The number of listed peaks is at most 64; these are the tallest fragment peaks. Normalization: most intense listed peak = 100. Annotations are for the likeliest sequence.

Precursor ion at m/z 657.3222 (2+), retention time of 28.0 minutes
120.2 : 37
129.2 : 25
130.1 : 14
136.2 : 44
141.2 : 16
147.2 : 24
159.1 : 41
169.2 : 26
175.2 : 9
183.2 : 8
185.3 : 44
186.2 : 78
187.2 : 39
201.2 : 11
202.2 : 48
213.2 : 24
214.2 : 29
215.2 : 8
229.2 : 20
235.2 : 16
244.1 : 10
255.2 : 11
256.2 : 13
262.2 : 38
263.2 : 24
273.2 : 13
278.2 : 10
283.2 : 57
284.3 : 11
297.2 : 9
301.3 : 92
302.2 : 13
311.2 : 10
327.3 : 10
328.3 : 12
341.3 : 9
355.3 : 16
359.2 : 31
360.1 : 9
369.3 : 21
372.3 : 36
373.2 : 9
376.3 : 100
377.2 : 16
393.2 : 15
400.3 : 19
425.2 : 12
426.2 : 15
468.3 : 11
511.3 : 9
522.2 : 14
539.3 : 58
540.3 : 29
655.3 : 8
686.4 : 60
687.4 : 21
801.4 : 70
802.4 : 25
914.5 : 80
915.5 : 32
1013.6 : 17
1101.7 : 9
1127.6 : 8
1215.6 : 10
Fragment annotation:
m/z 120.2: immonium F
m/z 129.2: y1-H2O
m/z 136.2: immonium Y
m/z 147.2: y1
m/z 159.1: a2
m/z 169.2: b2-H2O
m/z 262.2: y2
m/z 273.2: a3
m/z 283.2: b3-H2O
m/z 301.3: b3
m/z 359.2: y3-NH3
m/z 360.1: y3-NH3 M+1
m/z 372.3: a4
m/z 376.3: y3
m/z 377.2: y3 M+1
m/z 400.3: b4
m/z 539.3: y4
m/z 686.4: y5
m/z 687.4: y5 M+1
m/z 801.4: y6
m/z 802.4: y6 M+1
m/z 914.5: y7
m/z 915.5: y7 M+1
m/z 1013.6: y8
m/z 1127.6: y9
Best hit: VSNVIDFYNDK
Match confidence: 0.99
Mods: none
Precursor error: -0.1 ppm
Cleavages seen: 9 of 10
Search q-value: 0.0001
From protein: Fatty acyl-CoA reductase (LOC725187, A0A7M6UQ04)
Location: 2-12
Neutral mass: 1312.630 Da
Residues the ladder does not order: V1-S2

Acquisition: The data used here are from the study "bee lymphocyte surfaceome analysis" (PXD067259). Taxonomy: Apis mellifera. Hemolymph hemocytes pelleted, washed with EDTA-DPBS or EDTA-ABC, cell-surface shaving with trypsin 1 h at 37°C, supernatant further digested 16 h, Omix tip cleanup; nano LC (uPAC column) on Orbitrap Exploris 240, 60 min DDA shotgun. Experimental condition: material: hemocytes; extract: cell-surface tryptic shaving peptides. Proteins were subjected to digestion with trypsin. How were the spectra acquired? On Orbitrap Exploris 240, using HCD. Fragment m/z values are accurate only to about 0.5.